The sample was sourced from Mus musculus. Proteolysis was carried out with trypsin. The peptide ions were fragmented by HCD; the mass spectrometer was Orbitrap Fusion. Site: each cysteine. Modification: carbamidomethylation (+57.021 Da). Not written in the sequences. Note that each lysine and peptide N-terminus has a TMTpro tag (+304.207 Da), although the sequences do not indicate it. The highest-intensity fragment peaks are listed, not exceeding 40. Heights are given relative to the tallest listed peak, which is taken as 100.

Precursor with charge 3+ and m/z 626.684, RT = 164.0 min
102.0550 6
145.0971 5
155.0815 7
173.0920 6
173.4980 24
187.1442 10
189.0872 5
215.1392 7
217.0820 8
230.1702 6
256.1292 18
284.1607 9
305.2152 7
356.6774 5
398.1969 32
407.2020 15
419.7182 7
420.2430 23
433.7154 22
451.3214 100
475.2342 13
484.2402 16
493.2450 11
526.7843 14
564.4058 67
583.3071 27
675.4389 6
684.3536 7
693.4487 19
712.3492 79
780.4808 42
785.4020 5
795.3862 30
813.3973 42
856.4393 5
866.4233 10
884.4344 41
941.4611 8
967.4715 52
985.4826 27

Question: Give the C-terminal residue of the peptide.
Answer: Lysine, K.

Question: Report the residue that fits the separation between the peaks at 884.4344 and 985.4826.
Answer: The residue matching the gap of 101.0482 is threonine (T), residue mass 101.0477.

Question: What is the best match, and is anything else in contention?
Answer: DYETATLSEIK 0.99

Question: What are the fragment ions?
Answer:
- 102.0550: imm E
- 145.0971: TA-CO internal
- 155.0815: TA-H2O internal
- 173.0920: TA internal
- 187.1442: TL-CO internal
- 189.0872: SE-CO internal
- 215.1392: TL internal
- 217.0820: SE internal
- 305.2152: whole tag
- 420.2430: b1
- 451.3214: y1
- 564.4058: y2
- 583.3071: b2
- 675.4389: y3-H2O
- 684.3536: a3
- 693.4487: y3
- 712.3492: b3
- 780.4808: y4
- 785.4020: a4
- 795.3862: b4-H2O
- 813.3973: b4
- 856.4393: a5
- 866.4233: b5-H2O
- 884.4344: b5
- 967.4715: b6-H2O
- 985.4826: b6

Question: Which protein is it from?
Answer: Alpha-actinin-1 (Actn1, Q7TPR4), residues 421 to 431.